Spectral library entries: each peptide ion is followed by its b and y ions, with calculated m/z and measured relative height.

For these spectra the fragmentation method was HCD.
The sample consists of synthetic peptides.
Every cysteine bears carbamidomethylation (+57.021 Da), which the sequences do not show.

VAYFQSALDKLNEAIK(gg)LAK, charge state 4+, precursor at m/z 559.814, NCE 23
147.113;5 (y1)
171.113;34 (b2)
218.150;6 (y2)
287.190;2 (y4^2)
331.234;6 (y3)
334.176;6 (b3)
343.732;4 (y5^2)
379.250;3 (y6^2)
481.245;4 (b4)
490.628;4 (y12^3)
500.793;2 (y8^2)
514.307;2 (y13^3)
543.317;4 (y14^3)
573.372;20 (y4)
586.004;8 (y15^3)
609.303;5 (b5)
621.382;2 (y10^2)
635.026;22 (y16^3)
675.856;3 (b12^2)
678.896;15 (y11^2)
686.456;17 (y5)
689.381;100 (y17^3)
696.335;5 (b6)
713.060;33 (y18^3)
735.438;45 (y12^2)
740.378;14 (b13^2)
757.493;5 (y6)
767.372;6 (b7)
770.956;19 (y13^2)
775.896;8 (b14^2)
814.473;35 (y14^2)
832.438;2 (b15^2)
878.502;15 (y15^2)
886.536;2 (y7)
952.036;4 (y16^2)
1000.579;1 (y8)

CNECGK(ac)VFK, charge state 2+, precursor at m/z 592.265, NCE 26
147.113;34 (y1)
275.081;58 (b2)
294.181;68 (y2)
390.707;3 (y6^2)
393.250;34 (y3)
396.144;2 (b6^2)
404.123;49 (b3)
455.229;4 (y7^2)
512.250;6 (y8^2)
563.355;10 (y4)
564.154;7 (b4)
620.377;69 (y5)
621.176;9 (b5)
780.407;92 (y6)
791.281;10 (b6)
890.349;10 (b7)
909.450;100 (y7)
1023.493;26 (y8)
1037.418;5 (b8)

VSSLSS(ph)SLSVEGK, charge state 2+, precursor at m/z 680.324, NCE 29
147.113;34 (y1)
187.108;75 (b2)
204.134;84 (y2)
274.140;44 (b3)
333.177;55 (y3)
387.224;12 (b4)
432.245;35 (y4)
519.277;77 (y5)
543.758;28 (y10^2)
587.274;24 (y11^2)
632.361;39 (y6)
719.393;24 (y7)
886.392;42 (y8)
973.424;100 (y9)
1086.508;27 (y10)
1173.540;54 (y11)
1260.572;24 (y12)

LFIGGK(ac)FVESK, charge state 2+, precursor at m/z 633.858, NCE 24
147.113;2 (y1)
234.145;9 (y2)
261.160;86 (b2)
363.187;8 (y3)
374.244;12 (b3)
418.729;1 (y7^2)
431.265;3 (b4)
447.240;2 (y8^2)
462.256;5 (y4)
503.782;87 (y9^2)
577.316;15 (y10^2)
609.324;8 (y5)
658.392;3 (b6)
779.430;4 (y6)
805.461;2 (b7)
836.451;17 (y7)
893.473;100 (y8)
904.529;4 (b8)
1006.557;77 (y9)
1033.572;4 (b9)
1153.625;5 (y10)

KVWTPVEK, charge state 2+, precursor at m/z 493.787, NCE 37
147.113;13 (y1)
228.171;6 (b2)
276.155;30 (y2)
375.224;6 (y3)
414.250;3 (b3)
472.277;100 (y4)
515.298;13 (b4)
573.324;22 (y5)
612.350;3 (b5)
711.419;3 (b6)
759.404;30 (y6)
840.461;3 (b7)
858.472;13 (y7)

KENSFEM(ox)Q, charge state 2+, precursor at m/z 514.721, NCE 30
147.076;100 (y1)
230.114;7 (b4^2)
294.112;44 (y2)
368.169;8 (b6^2)
372.188;12 (b3)
459.220;8 (b4)
606.288;19 (b5)
735.331;50 (b6)
882.366;26 (b7)

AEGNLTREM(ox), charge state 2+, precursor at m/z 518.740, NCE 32
166.053;17 (y1)
201.087;62 (b2)
258.108;11 (b3)
295.096;3 (y2)
333.168;2 (y5^2)
372.151;7 (b4)
390.189;1 (y6^2)
451.197;24 (y3)
483.221;1 (y8^2)
485.235;4 (b5)
552.245;87 (y4)
665.329;35 (y5)
742.384;5 (b7)
779.372;15 (y6)
836.393;100 (y7)
871.427;4 (b8)
965.436;5 (y8)

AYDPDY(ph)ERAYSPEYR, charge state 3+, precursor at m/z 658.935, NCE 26
175.119;1 (y1)
235.108;12 (b2)
338.182;4 (y2)
350.135;11 (b3)
564.278;2 (y4)
651.310;1 (y5)
707.295;6 (y10^2)
764.809;7 (y11^2)
813.335;100 (y12^2)
870.849;49 (y13^2)
952.380;2 (y14^2)

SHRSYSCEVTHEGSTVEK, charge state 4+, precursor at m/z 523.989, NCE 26
147.113;67 (y1)
191.103;6 (b3^2)
225.098;28 (b2)
276.155;12 (y2)
316.151;32 (b5^2)
359.667;31 (b6^2)
439.682;12 (b7^2)
443.717;39 (y8^2)
448.863;48 (b11^3)
459.210;8 (y12^3)
488.221;26 (y13^3)
491.877;72 (b12^3)
494.241;22 (y9^2)
504.204;38 (b8^2)
542.575;9 (y14^3)
543.775;29 (y10^2)
553.738;13 (b9^2)
604.262;42 (b10^2)
608.296;40 (y11^2)
620.325;53 (y6)
623.620;100 (y16^3)
669.306;26 (y17^3)
688.312;40 (y12^2)
731.828;49 (y13^2)
749.368;68 (y7)
859.863;34 (b15^2)
909.397;9 (b16^2)

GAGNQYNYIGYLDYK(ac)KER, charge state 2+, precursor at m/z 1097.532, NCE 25
175.119;7 (y1)
304.162;5 (y2)
428.189;6 (b5)
432.257;8 (y3)
602.362;4 (y4)
765.425;40 (y5)
868.358;16 (b8)
880.452;19 (y6)
883.941;7 (y13^2)
947.970;11 (y14^2)
981.442;17 (b9)
993.536;19 (y7)
1004.992;5 (y15^2)
1033.503;41 (y16^2)
1038.464;6 (b10)
1156.600;24 (y8)
1213.621;100 (y9)
1326.705;37 (y10)
1429.638;7 (b13)
1489.769;22 (y11)
1603.812;21 (y12)
1766.875;5 (y13)

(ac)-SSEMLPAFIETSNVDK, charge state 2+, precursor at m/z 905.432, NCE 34
147.113;4 (y1)
217.082;11 (b2)
262.140;4 (y2)
346.124;100 (b3)
361.208;2 (y3)
475.251;4 (y4)
477.165;33 (b4)
562.283;8 (y5)
590.249;3 (b5)
610.812;7 (y11^2)
663.331;11 (y6)
687.302;1 (b6)
792.373;10 (y7)
905.457;25 (y8)
1052.526;8 (y9)
1123.563;4 (y10)
1220.616;59 (y11)
1333.700;5 (y12)
1464.740;1 (y13)

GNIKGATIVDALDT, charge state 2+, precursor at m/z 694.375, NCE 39
120.066;29 (y1)
172.072;55 (b2)
235.092;44 (y2)
285.156;33 (b3)
348.177;2 (y3)
378.224;6 (b8^2)
427.758;5 (b9^2)
470.272;12 (b5)
485.272;5 (b10^2)
541.309;36 (b6)
642.357;82 (b7)
755.441;100 (b8)
854.509;13 (b9)
969.536;33 (b10)
1040.573;13 (b11)